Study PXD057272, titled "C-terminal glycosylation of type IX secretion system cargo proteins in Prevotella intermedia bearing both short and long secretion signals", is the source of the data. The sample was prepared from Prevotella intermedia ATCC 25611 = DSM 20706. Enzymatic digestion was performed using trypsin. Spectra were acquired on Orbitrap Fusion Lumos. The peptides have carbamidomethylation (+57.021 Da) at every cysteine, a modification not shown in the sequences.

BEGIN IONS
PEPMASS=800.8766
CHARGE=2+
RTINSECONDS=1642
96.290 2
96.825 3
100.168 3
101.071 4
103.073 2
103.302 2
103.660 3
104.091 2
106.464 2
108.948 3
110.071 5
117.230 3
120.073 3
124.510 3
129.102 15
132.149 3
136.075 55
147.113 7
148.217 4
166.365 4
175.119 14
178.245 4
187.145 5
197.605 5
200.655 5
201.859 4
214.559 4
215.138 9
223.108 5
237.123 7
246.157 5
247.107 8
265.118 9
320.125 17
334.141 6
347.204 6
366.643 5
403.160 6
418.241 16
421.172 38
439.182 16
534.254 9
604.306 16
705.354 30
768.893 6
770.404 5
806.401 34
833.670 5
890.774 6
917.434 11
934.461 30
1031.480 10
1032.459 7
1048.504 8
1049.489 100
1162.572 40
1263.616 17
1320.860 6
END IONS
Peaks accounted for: 101.07: Imm-Q | 136.08: Imm-Y | 175.12: y1 | 187.15: internal TI-CO | 215.14: internal TI | 237.12: internal YT-CO | 246.16: y2 | 247.11: internal YT-H2O | 265.12: internal YT | 320.13: b3-H2O | 347.20: y3 | 418.24: y4 | 421.17: b4-H2O | 439.18: b4 | 534.25: b5-H2O | 604.31: y6 | 705.35: y7 | 806.40: y8 | 917.43: y9-NH3 | 934.46: y9 | 1031.48: y10-H2O | 1032.46: y10-NH3 | 1049.49: y10 | 1162.57: y11 | 1263.62: y12
Putative peptide: SSYTIN(+0.98)QTTGEATAR
Chance of being right: 99%
Formula: C65H105N19O28
Calculated mass: 1599.7376 Da
Error: +0.6 ppm
Explained intensity: 77%
Cleavages seen: 11 of 14
Precursor neutral mass: 1599.739 Da
Stretches of unproven order: S1-Y3, G10-E11